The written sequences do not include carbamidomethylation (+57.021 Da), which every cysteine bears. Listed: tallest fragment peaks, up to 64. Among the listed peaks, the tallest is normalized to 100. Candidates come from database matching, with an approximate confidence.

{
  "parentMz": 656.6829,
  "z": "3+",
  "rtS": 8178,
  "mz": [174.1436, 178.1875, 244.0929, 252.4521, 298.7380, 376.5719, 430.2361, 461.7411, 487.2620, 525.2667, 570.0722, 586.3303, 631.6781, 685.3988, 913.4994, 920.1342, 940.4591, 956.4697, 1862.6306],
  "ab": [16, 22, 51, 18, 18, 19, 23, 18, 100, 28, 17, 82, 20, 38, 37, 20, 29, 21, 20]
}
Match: DQLSVLENGVDIVVGTPGR (0.90)
Calculated monoisotopic mass: 1967.0324 Da; Matched intensity: 57%; Bond coverage: 6 of 18; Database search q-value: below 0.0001; Source protein: ATP-dependent RNA helicase DDX1 (DDX1, Q92499); Order not shown by the fragments: D1-Q2, L3-G9, V10-I12, T16-R19
Marked peaks:
244.09,b2
430.24,y4
487.26,y5
525.27,b5-H2O
586.33,y6
685.40,y7
956.47,b9

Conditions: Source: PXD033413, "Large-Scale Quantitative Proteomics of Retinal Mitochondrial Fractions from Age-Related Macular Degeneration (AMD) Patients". The material is from Homo sapiens. Recorded for this sample: material: retinal pigment epithelium, organelle-enriched fraction; clinical group: early AMD (Minnesota Grading System stage 2). Proteolysis: trypsin. Recorded on Orbitrap Fusion Lumos.